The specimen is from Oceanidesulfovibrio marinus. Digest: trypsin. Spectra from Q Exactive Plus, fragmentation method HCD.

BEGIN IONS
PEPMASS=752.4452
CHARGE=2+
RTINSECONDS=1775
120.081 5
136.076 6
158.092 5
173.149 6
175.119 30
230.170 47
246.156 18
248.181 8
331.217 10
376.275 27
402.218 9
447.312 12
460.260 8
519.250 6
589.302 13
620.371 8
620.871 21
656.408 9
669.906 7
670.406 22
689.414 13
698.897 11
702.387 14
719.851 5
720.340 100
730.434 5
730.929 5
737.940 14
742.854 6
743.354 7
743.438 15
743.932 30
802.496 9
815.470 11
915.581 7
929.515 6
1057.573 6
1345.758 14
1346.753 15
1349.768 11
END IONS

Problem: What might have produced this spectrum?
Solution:
* (tmt)-TEELLNQAK(tmt) [firm]

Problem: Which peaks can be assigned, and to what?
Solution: 230.170 intact tag, 743.932 parent-NH3^2, 376.275 y1, 743.438 parent-H2O^2, 702.387 b4, 589.302 b3, 689.414 y4, 447.312 y2, 815.470 b5, 331.217 b1, 802.496 y5, 460.260 b2, 915.581 y6, 1057.573 b7, 929.515 b6

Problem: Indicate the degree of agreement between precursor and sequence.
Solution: With a calculated m/z of 752.4428, the error comes to +3.2 ppm.

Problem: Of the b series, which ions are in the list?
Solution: b1, b2, b3, b4, b5, b6 and b7.